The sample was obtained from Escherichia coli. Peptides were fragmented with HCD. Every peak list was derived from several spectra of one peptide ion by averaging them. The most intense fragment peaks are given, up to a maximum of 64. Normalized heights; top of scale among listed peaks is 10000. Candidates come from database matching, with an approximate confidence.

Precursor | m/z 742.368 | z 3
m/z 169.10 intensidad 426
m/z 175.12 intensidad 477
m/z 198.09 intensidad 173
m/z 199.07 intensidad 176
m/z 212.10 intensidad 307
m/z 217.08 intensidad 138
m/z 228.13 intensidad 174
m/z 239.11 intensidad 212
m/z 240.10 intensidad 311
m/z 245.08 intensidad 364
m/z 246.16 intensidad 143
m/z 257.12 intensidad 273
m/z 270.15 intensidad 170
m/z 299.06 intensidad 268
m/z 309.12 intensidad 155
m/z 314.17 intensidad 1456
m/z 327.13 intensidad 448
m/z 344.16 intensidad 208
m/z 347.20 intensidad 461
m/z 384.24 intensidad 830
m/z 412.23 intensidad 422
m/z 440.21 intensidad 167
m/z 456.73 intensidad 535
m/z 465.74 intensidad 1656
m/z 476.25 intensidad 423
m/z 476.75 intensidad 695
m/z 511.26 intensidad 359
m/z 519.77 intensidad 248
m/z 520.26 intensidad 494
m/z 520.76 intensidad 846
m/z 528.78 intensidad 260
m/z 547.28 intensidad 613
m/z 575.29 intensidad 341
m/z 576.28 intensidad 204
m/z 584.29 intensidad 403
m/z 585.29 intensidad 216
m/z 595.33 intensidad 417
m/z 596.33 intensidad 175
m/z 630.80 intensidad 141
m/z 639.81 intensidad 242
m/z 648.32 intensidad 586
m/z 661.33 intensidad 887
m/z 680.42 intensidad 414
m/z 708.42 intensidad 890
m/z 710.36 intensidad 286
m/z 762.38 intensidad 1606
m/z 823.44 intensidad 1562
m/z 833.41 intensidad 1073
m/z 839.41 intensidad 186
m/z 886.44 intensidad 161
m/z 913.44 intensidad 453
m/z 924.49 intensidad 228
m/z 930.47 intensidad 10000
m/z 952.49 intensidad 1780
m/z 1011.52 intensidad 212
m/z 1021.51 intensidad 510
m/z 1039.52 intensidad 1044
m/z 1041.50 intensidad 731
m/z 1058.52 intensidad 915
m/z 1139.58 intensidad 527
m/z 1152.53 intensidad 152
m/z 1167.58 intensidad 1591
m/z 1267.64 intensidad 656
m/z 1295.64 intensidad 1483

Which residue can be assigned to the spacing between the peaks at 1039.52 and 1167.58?
Measured gap 128.06 versus residue mass 128.06: a match to glutamine (Q).

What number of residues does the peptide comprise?
20 residues.

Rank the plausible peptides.
LNRPNIDESQQPATNAETAR
Assignment confidence: 99%

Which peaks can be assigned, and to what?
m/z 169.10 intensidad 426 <int. PA>
m/z 175.12 intensidad 477 <y1+>
m/z 198.09 intensidad 173 <unknown>
m/z 199.07 intensidad 176 <int. ES-H2O>
m/z 212.10 intensidad 307 <int. PN>
m/z 217.08 intensidad 138 <int. ES>
m/z 228.13 intensidad 174 <b2+>
m/z 239.11 intensidad 212 <unknown>
m/z 240.10 intensidad 311 <unknown>
m/z 245.08 intensidad 364 <int. DE>
m/z 246.16 intensidad 143 <y2+>
m/z 257.12 intensidad 273 <int. QQ>
m/z 270.15 intensidad 170 <int. PAT>
m/z 299.06 intensidad 268 <unknown>
m/z 309.12 intensidad 155 <unknown>
m/z 314.17 intensidad 1456 <unknown>
m/z 327.13 intensidad 448 <unknown>
m/z 344.16 intensidad 208 <int. SQQ>
m/z 347.20 intensidad 461 <y3+>
m/z 384.24 intensidad 830 <b3+>
m/z 412.23 intensidad 422 <b7++>
m/z 440.21 intensidad 167 <int. PNID>
m/z 456.73 intensidad 535 <y9-H2O++>
m/z 465.74 intensidad 1656 <y9++>
m/z 476.25 intensidad 423 <y4+>
m/z 476.75 intensidad 695 <b8++>
m/z 511.26 intensidad 359 <b9-H2O++>
m/z 519.77 intensidad 248 <unknown>
m/z 520.26 intensidad 494 <b9++>
m/z 520.76 intensidad 846 <y10-H2O++>
m/z 528.78 intensidad 260 <unknown>
m/z 547.28 intensidad 613 <y5+>
m/z 575.29 intensidad 341 <b10-H2O++>
m/z 576.28 intensidad 204 <unknown>
m/z 584.29 intensidad 403 <b10++>
m/z 585.29 intensidad 216 <y11-NH3++>
m/z 595.33 intensidad 417 <b5+>
m/z 596.33 intensidad 175 <unknown>
m/z 630.80 intensidad 141 <unknown>
m/z 639.81 intensidad 242 <b11-NH3++>
m/z 648.32 intensidad 586 <b11++>
m/z 661.33 intensidad 887 <y6+>
m/z 680.42 intensidad 414 <a6+>
m/z 708.42 intensidad 890 <b6+>
m/z 710.36 intensidad 286 <unknown>
m/z 762.38 intensidad 1606 <y7+>
m/z 823.44 intensidad 1562 <b7+>
m/z 833.41 intensidad 1073 <y8+>
m/z 839.41 intensidad 186 <unknown>
m/z 886.44 intensidad 161 <unknown>
m/z 913.44 intensidad 453 <y9-NH3+>
m/z 924.49 intensidad 228 <a8+>
m/z 930.47 intensidad 10000 <y9+>
m/z 952.49 intensidad 1780 <b8+>
m/z 1011.52 intensidad 212 <a9+>
m/z 1021.51 intensidad 510 <b9-H2O+>
m/z 1039.52 intensidad 1044 <b9+>
m/z 1041.50 intensidad 731 <y10-NH3+>
m/z 1058.52 intensidad 915 <y10+>
m/z 1139.58 intensidad 527 <a10+>
m/z 1152.53 intensidad 152 <unknown>
m/z 1167.58 intensidad 1591 <b10+>
m/z 1267.64 intensidad 656 <a11+>
m/z 1295.64 intensidad 1483 <b11+>